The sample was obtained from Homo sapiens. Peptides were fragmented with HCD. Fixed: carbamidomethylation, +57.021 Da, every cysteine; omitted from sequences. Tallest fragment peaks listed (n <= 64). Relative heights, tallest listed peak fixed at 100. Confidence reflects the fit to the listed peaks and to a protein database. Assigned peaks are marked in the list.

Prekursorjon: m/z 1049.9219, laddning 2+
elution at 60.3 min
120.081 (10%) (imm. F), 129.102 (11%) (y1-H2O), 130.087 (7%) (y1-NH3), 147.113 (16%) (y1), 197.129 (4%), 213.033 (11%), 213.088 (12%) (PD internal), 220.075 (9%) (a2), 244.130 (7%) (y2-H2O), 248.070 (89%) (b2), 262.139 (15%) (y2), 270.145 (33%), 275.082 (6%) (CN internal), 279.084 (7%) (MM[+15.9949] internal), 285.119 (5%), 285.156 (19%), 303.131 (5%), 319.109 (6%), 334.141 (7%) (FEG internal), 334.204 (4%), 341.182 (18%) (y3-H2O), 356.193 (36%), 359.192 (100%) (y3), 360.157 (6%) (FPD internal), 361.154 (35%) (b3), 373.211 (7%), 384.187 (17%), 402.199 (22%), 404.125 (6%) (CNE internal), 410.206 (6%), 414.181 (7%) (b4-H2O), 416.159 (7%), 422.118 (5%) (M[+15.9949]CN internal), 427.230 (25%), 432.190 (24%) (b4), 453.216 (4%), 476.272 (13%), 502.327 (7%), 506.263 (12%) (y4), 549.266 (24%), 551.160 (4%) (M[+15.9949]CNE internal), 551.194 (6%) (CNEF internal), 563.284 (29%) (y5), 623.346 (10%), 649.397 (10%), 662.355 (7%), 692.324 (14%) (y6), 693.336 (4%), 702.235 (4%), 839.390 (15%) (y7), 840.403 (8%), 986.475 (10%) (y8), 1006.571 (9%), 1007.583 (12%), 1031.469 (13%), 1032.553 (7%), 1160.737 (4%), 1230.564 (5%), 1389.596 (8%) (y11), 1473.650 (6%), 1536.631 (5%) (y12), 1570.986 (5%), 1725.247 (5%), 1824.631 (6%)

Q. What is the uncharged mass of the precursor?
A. 2097.829 Da. Working: subtract the proton mass 1.00728 from the m/z, then multiply by 2.

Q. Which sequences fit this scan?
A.
  SCIAMM[+15.9949]CNEFFEGFPDK (95%)
  SCIAM[+15.9949]MCNEFFEGFPDK (5%)